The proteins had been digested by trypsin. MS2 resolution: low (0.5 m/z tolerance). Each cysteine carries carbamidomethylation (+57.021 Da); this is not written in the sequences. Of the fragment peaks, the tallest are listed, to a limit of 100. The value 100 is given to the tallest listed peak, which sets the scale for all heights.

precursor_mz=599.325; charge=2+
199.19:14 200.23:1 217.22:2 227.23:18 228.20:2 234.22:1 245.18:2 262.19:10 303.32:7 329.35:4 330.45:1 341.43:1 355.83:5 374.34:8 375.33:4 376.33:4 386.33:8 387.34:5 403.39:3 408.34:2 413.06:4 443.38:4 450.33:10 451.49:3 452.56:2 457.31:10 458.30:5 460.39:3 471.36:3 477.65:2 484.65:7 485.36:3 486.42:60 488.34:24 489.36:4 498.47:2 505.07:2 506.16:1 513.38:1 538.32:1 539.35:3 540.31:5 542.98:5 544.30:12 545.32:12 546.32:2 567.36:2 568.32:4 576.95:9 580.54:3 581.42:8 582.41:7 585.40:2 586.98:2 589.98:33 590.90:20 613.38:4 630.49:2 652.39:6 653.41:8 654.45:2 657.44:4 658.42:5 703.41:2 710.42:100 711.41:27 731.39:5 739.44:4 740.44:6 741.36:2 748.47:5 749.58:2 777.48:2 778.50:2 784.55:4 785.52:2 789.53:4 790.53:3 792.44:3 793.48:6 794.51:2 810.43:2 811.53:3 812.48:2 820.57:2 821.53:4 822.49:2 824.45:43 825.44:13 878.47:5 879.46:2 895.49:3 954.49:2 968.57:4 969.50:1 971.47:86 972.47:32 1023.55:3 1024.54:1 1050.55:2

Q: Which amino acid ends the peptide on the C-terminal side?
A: Arginine, i.e. R.

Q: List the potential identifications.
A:
1) LIFNPYFQR | 99%

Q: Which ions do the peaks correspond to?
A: 710.42 = y5, 971.47 = y7, 486.42 = y7^2, 824.45 = y6, 589.98 = prec-18^2, 972.47 = y7 isotope, 711.41 = y5 isotope, 488.34 = b4, 227.23 = b2, 199.19 = a2, 825.44 = y6 isotope, 450.33 = y3, 374.34 = b3, 303.32 = y2, 748.47 = b6, 878.47 = b7-17, 731.39 = b6-17, 489.36 = b4 isotope, 613.38 = y4, 568.32 = b5-17, 460.39 = a4, 1023.55 = b8, 471.36 = b4-17, 895.49 = b7, 451.49 = y3 isotope, 585.40 = b5, 879.46 = b7-17 isotope, 749.58 = b6 isotope, 1024.54 = b8 isotope